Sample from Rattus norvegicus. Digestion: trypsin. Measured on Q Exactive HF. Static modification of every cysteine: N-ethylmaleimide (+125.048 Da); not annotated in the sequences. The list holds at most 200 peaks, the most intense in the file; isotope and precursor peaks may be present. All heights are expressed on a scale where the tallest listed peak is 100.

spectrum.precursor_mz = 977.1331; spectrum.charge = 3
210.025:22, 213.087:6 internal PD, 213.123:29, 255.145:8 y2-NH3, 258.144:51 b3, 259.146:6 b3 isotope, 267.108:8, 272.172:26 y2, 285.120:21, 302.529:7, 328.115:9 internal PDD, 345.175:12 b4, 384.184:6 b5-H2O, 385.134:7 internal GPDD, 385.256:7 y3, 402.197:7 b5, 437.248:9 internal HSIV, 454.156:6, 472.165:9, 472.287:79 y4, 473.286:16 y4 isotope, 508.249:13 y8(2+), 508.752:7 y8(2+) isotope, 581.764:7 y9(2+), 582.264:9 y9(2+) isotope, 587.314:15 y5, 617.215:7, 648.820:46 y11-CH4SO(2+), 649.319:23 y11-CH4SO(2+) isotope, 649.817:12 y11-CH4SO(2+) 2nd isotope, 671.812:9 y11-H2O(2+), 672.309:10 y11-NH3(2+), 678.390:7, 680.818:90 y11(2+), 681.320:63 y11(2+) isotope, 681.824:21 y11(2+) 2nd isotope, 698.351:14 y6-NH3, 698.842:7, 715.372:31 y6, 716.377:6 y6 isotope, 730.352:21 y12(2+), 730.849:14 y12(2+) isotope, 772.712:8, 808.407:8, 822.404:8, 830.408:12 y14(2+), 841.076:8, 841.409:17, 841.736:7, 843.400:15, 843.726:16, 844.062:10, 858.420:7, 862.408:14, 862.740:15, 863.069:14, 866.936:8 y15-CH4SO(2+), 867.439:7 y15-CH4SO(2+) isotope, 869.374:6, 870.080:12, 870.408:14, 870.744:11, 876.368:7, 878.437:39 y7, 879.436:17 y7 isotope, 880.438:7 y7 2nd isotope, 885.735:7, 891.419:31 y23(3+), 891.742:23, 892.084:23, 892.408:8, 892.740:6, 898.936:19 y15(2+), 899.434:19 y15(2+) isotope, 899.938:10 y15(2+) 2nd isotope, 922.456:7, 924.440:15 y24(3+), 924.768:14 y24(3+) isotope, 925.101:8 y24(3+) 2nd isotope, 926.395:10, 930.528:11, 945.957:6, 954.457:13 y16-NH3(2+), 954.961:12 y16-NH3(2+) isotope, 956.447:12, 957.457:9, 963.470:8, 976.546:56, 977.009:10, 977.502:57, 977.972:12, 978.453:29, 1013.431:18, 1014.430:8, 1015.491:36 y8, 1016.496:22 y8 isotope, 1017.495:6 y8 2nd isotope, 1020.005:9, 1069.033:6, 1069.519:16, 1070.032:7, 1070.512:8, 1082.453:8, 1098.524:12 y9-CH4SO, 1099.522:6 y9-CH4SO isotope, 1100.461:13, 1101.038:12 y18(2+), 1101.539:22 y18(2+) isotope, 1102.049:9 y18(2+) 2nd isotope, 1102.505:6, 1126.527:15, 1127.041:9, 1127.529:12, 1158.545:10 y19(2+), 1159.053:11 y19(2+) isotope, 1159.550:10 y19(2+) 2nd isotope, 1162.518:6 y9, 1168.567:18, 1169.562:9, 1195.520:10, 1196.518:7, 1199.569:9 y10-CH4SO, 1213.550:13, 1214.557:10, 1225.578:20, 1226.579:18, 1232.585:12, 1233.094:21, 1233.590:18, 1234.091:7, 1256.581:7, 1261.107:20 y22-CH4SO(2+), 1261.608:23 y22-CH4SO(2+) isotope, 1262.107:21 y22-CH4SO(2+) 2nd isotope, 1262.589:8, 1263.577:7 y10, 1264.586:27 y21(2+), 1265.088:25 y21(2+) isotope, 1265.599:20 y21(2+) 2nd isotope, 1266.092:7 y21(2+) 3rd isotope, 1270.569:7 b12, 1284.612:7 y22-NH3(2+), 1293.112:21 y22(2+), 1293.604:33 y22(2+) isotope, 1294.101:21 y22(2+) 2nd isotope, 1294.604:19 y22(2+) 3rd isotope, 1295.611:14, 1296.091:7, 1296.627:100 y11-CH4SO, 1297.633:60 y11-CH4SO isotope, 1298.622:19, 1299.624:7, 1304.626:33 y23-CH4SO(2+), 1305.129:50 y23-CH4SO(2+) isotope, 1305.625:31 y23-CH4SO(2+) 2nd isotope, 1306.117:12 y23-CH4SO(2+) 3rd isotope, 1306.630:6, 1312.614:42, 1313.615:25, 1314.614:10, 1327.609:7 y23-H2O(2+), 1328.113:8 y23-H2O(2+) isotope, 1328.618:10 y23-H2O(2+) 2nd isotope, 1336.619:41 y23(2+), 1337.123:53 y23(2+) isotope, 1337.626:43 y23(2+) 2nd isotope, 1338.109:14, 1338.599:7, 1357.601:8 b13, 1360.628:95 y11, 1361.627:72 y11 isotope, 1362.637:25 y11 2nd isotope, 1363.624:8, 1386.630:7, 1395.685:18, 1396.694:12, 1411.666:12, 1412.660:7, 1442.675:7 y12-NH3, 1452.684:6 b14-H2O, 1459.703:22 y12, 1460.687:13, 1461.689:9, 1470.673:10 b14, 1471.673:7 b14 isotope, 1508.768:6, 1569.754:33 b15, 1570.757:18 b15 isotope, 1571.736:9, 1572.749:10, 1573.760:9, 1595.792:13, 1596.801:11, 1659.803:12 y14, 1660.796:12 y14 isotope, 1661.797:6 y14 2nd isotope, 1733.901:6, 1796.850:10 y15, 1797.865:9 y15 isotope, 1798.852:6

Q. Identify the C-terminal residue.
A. Arginine (R).

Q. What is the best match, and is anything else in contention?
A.
1. SAVSGPDDYLQHSIVPTM[+15.9949]HYQDSLPR (99%)